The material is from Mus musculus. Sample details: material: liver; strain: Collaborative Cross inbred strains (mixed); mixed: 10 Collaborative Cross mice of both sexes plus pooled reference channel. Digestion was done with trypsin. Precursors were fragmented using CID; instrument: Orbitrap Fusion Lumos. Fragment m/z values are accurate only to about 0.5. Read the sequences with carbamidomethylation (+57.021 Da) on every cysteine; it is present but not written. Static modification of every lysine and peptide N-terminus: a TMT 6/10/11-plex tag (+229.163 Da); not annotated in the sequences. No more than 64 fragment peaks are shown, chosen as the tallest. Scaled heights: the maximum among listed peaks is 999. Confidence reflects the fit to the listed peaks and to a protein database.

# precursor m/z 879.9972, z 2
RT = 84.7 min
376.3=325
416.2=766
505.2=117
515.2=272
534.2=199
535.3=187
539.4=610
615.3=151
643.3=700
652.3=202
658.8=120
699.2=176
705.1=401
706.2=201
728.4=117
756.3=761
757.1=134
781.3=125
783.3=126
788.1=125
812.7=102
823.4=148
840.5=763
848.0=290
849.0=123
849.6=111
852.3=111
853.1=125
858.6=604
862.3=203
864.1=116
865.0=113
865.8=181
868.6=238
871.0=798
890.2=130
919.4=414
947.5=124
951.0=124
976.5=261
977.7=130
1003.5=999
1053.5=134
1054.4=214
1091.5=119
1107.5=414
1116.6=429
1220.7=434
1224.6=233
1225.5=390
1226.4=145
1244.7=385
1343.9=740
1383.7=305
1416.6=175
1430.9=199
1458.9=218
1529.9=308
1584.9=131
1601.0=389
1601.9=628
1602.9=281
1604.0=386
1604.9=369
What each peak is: 376.3 = y1 | 539.4 = y2 | 652.3 = y3 | 783.3 = y4 | 840.5 = y5 | 1003.5 = y6 | 1116.6 = y7 | 1244.7 = y8 | 1343.9 = y9 | 1458.9 = y10 | 416.2 = b2 | 515.2 = b3 | 643.3 = b4 | 756.3 = b5 | 919.4 = b6 | 976.5 = b7 | 1107.5 = b8 | 1220.7 = b9 | 1383.7 = b10 | 823.4 = y5-NH3 | 615.3 = a4 | 728.4 = a5 | 871.0 = precursor-H2O++
Rank 1: ADVQLYGMIYK
Posterior probability: 99%
Elemental formula: C76[13C]8H133N15[15N]2O21S
Monoisotopic mass: 1757.9792 Da
Intensity explained: 54%
Bonds covered: 10 of 10
Source protein: Dipeptidyl peptidase 9 (Dpp9, Q8BVG4)
Protein positions: 616-626
Neutral mass: 1757.980 Da